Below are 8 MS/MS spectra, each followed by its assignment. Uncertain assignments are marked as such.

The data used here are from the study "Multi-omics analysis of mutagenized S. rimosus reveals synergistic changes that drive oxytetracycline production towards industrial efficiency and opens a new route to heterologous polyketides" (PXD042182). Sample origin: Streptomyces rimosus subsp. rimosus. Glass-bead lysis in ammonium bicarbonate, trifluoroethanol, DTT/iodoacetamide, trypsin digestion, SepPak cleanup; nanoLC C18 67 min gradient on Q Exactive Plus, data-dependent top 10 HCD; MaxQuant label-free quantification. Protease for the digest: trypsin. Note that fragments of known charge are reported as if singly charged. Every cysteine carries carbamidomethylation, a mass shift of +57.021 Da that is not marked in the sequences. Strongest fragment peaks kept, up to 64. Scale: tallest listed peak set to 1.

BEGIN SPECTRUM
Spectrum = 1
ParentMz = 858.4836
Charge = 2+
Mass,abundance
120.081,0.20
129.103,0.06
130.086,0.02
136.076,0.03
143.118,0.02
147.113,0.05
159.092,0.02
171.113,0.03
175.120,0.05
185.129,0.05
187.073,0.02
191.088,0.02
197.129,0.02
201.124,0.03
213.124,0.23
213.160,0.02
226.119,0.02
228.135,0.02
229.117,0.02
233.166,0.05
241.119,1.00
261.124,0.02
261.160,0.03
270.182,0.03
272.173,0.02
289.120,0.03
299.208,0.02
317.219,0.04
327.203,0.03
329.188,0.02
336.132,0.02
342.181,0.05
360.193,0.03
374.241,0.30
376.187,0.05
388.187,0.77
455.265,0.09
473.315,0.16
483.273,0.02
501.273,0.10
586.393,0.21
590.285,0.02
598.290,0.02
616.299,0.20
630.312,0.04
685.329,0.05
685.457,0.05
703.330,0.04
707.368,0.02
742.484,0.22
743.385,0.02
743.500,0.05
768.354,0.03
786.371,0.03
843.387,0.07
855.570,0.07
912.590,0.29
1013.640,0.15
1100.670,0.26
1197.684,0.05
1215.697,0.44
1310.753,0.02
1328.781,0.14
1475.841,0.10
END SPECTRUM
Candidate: [Delta:H(2)C(2)]-VDFLDSTGLGVLVGGLK
Reliability: 85%
Next best: something unlisted, probability 15%
Matched intensity: 86%
Residues the ladder does not order: V1-D2, L12-V13, G15-L16
Marked peaks: Imm-F (120.081); y1-H2O+ (129.103); y1-NH3+ (130.086); int GL-CO (143.118); y1+ (147.113); int GL (171.113); int LD-CO (201.124); a2+ (213.124); int VL (213.160); int GLG (228.135); int LD (229.117); int FL-CO (233.166); b2+ (241.119); int FL (261.160); int LGV (270.182); y3-H2O+ (299.208); y3+ (317.219); int GLGV (327.203); a3+ (360.193); y4+ (374.241); int DFL (376.187); b3+ (388.187); b4+ (501.273); y6+ (586.393); b5-H2O+ (598.290); b5+ (616.299); y7+ (685.457); b6+ (703.330); y8+ (742.484); b7-H2O+ (786.371); b8-H2O+ (843.387); y9+ (855.570); y10+ (912.590); y11+ (1013.640); y12+ (1100.670); y13-H2O+ (1197.684); y13+ (1215.697); y14+ (1328.781); y15+ (1475.841)

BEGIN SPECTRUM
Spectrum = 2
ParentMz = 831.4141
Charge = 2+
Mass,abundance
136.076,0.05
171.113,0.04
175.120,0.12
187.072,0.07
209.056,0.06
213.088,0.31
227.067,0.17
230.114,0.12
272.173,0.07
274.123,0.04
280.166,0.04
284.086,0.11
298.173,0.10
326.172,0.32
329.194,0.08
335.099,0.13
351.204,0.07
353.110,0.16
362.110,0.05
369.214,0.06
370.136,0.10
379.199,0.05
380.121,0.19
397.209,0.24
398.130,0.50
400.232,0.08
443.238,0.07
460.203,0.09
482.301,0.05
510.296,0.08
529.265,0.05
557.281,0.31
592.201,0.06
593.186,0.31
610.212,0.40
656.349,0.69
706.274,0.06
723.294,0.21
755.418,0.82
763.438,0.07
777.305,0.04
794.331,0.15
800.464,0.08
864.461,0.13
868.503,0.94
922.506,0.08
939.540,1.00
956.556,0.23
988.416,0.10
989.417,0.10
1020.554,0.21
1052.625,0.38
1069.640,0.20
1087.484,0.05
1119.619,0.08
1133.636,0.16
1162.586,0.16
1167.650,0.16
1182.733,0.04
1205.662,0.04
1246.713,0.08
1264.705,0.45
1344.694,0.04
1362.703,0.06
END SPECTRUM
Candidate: EN[Ammonia-loss]GNPDLALVVNNGPR
Reliability: 70%
Next best: something unlisted, probability 30%
Marked peaks: y1+ (175.120); b2-H2O+ (209.056); int PD (213.088); b2+ (227.067); y2+ (272.173); b3+ (284.086); int PDL (326.172); y3+ (329.194); a4+ (370.136); b4-H2O+ (380.121); int PDLA (397.209); b4+ (398.130); y4+ (443.238); int PDLAL (510.296); y5+ (557.281); b6-H2O+ (592.201); b6-NH3+ (593.186); b6+ (610.212); y6+ (656.349); b7-NH3+ (706.274); b7+ (723.294); y7+ (755.418); b8-NH3+ (777.305); b8+ (794.331); y8+ (868.503); y9-NH3+ (922.506); y9+ (939.540); y10+ (1052.625); y11+ (1167.650); y12+ (1264.705)

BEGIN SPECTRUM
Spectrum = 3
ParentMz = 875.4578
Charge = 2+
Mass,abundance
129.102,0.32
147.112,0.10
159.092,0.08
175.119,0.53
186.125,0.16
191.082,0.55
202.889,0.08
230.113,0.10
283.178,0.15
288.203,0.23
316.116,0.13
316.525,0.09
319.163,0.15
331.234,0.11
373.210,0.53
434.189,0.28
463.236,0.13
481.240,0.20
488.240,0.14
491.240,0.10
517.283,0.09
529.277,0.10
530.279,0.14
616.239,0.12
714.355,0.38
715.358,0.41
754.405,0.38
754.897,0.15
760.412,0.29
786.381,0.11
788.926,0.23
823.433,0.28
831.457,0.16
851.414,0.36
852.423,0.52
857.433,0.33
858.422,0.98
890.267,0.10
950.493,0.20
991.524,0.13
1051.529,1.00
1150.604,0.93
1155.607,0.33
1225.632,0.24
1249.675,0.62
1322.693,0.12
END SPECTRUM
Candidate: TAGPTAVVTVHGGAPAADR via the M+2 peak
Reliability: 99%
Matched intensity: 43%
Residues the ladder does not order: T1-G3, P4-A6, G12-A14, P15-D18
Marked peaks: y1+ (175.119); b3+ (230.113); b6-H2O+ (481.240); y5+ (529.277); y5+ 13C (530.279); y8+ (714.355); y8+ 13C (715.358); y9+ (851.414); y9+ 13C (852.423); y10+ (950.493); y11+ (1051.529); y12+ (1150.604); y13+ (1249.675)

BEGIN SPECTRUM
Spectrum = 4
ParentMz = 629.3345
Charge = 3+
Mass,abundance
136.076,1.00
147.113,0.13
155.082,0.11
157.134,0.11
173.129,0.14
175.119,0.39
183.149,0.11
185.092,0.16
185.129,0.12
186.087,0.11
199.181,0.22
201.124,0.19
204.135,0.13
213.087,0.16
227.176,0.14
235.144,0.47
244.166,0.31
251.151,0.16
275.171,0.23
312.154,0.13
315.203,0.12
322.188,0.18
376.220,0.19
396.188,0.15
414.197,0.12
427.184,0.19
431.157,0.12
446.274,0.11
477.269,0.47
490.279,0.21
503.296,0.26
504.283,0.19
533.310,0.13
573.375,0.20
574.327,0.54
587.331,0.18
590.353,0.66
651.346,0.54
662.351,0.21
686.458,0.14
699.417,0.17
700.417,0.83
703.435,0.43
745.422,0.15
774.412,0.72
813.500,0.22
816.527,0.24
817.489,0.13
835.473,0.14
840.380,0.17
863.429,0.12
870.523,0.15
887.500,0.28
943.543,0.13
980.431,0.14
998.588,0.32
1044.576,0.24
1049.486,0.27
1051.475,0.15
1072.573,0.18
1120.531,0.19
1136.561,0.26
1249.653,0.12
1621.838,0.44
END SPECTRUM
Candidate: TGPGTPDVDASALLLTTAGK via the M+1 peak
Reliability: 99%
Matched intensity: 23%
Residues the ladder does not order: T1-T5, P6-D9, A10-A12
Marked peaks: y1+ (147.113); y2+ (204.135); y3+ (275.171); y4+ (376.220); b5-H2O+ (396.188); b5+ (414.197); int PDVD (427.184); y5+ (477.269); y6+ (590.353); y7+ (703.435); y8+ (816.527); b9+ (840.380); y9-NH3+ (870.523); b11-H2O+ (980.431); b12-H2O+ (1051.475)

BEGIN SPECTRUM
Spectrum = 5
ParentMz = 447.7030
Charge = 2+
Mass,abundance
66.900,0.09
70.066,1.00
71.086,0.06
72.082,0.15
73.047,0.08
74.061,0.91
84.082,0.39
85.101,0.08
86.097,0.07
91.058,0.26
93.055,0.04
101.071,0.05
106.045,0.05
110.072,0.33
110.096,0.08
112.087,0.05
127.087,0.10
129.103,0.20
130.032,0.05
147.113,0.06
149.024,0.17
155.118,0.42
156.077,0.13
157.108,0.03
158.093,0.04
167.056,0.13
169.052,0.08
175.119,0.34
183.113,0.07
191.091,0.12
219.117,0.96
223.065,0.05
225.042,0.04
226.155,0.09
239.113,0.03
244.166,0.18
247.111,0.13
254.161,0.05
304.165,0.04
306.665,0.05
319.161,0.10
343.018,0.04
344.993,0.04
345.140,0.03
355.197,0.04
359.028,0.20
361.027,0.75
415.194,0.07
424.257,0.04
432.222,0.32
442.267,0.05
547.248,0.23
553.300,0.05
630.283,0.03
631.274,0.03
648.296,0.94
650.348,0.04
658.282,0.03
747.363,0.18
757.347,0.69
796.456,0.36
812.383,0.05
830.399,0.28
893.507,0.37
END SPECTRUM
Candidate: M[Oxidation]VTDQER
Reliability: 99%
Matched intensity: 38%
Residues the ladder does not order: none
Marked peaks: Imm-V (72.082); Imm-T (74.061); Imm-Q (101.071); Imm-R-NH3 (112.087); y1-H2O+ (157.108); y1-NH3+ (158.093); y1+ (175.119); b2-CH4SO+ (183.113); a2+ (219.117); b2+ (247.111); y2+ (304.165); int TDQ (345.140); y3-NH3+ (415.194); y3+ (432.222); y4+ (547.248); y5-H2O+ (630.283); y5-NH3+ (631.274); y5+ (648.296); y6+ (747.363)

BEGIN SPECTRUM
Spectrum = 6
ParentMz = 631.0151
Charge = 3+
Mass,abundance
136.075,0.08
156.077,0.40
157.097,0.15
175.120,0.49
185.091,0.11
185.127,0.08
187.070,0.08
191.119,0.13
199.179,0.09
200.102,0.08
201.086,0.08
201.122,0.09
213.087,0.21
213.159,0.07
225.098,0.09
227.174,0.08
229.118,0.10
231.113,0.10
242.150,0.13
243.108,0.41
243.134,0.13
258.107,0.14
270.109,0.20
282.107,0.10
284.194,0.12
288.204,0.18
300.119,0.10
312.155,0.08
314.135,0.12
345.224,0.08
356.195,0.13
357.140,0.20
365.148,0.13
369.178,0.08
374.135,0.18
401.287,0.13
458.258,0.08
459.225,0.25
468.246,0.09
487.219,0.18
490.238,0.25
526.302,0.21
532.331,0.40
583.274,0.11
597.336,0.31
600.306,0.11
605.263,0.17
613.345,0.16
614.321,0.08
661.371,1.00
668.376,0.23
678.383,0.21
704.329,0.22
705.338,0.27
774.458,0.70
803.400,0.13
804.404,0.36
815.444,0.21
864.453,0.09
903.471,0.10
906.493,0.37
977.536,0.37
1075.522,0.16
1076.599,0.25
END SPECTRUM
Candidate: LPLPDAALDAVFAAGLLSH
Reliability: 98%
Matched intensity: 31%
Residues the ladder does not order: L1-A7, L8-D9, G15-L16
Marked peaks: y1+ (156.077); int AAG (200.102); y2-H2O+ (225.098); int AGL (242.150); y2+ (243.108); int DAA (258.107); y3+ (356.195); int PDAAL (468.246); y5+ (526.302); int PDAALD (583.274); y6+ (597.336); y7+ (668.376); b7+ (678.383); y8+ (815.444); b9+ (906.493); b10+ (977.536); b11+ (1076.599)

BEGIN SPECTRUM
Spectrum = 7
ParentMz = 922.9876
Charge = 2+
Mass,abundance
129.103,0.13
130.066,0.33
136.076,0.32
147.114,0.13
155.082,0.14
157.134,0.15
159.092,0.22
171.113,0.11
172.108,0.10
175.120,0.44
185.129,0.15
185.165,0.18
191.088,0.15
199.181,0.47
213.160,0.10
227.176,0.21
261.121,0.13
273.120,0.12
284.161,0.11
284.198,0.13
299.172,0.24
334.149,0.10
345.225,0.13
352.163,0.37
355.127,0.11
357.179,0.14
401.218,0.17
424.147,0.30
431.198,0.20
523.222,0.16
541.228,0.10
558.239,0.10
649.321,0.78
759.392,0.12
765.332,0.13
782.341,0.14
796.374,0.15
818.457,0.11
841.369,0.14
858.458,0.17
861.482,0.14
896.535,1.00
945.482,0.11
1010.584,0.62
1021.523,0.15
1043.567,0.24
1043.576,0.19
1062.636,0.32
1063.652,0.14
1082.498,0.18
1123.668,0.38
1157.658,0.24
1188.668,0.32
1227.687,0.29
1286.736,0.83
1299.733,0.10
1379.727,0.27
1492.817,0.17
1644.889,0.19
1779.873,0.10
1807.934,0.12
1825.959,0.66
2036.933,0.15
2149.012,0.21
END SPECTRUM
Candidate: QAN[Deamidated]GSVYLNPNQLVGLR via the M+1 peak
Reliability: 70%
Next best: something unlisted, probability 30%
Marked peaks: Imm-Y (136.076); a2+ (172.108); y1+ (175.120); y3+ (345.225); b4-NH3+ (355.127); b6-NH3+ (541.228); y16++ (858.458); y8+ (896.535); y9+ (1010.584); y10+ (1123.668); y11+ (1286.736); y15+ (1644.889)

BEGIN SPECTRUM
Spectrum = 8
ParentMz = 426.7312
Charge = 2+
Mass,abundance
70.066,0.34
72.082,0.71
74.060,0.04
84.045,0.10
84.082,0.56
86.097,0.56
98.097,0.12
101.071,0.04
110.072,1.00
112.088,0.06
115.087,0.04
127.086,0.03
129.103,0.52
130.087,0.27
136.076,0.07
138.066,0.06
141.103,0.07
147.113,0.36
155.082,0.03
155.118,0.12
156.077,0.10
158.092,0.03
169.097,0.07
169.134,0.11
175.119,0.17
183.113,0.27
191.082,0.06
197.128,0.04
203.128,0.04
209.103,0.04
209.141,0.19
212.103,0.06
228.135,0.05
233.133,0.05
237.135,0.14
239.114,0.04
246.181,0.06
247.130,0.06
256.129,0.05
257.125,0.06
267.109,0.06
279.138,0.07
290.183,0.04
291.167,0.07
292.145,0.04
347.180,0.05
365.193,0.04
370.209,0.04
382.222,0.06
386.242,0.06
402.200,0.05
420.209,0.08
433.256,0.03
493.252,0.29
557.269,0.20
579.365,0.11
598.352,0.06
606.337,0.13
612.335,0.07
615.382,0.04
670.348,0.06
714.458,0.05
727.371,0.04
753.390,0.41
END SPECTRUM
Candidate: [Delta:H(2)C(2)]-VGLHEGSK
Reliability: 55%
Next best: something unlisted, probability 45%
Marked peaks: Imm-V (72.082); Imm-E-H2O (84.045); Imm-K-NH3 (84.082); Imm-L/I (86.097); a1+ (98.097); Imm-H (110.072); y1-H2O+ (129.103); y1-NH3+ (130.087); y1+ (147.113); a2+ (155.118); b2+ (183.113); int HE-CO (239.114); int HE (267.109); y5++ (279.138); y3+ (291.167); y4-H2O+ (402.200); y4+ (420.209); b4+ (433.256); y5+ (557.269); y6+ (670.348); y7+ (727.371)